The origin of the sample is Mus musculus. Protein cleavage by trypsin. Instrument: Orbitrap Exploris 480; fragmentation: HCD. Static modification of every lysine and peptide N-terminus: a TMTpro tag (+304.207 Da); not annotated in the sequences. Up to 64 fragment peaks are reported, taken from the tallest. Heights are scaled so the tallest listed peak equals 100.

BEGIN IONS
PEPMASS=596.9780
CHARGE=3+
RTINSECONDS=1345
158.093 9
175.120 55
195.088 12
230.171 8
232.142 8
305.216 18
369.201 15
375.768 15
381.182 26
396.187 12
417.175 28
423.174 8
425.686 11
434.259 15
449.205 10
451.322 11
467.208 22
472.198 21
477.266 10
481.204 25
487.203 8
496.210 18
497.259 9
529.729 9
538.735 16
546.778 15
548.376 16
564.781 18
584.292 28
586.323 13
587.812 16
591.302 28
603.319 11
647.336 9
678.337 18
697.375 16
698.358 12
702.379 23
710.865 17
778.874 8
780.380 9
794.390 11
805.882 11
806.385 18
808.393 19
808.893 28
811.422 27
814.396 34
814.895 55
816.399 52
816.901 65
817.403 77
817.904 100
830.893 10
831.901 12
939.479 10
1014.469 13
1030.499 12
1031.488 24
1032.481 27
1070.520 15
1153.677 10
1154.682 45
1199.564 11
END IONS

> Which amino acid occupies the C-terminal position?
R (arginine).

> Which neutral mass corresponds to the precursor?
It comes to 1787.912 Da, via (m/z − 1.00728) × 3.

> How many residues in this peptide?
Its length is 12 residues.

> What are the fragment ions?
y1-NH3 (158.09), y1 (175.12), y2 (232.14), whole tag (305.22), y3 (369.20), b1 (434.26), y4 (497.26), b6++ (546.78), y5 (584.29), parent-NH3+++ (591.30), b7++ (603.32), y11++ (678.34), y6 (697.38), b3-NH3 (702.38), b9++ (710.87), y7-NH3 (794.39), y7 (811.42), y8 (939.48), y9 (1070.52), y10 (1199.56)

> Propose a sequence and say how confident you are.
{"EREMQNLSQHGR": "near certain"}

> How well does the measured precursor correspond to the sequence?
Since the calculated m/z is 596.9747, the error works out to +5.6 ppm.

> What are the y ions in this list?
y1, y2, y3, y4, y5, y6, y7, y8, y9, y10 and y11.

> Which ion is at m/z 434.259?
The peak at m/z 434.259 is the ion b1, which here means the first residue (E), charge 1+.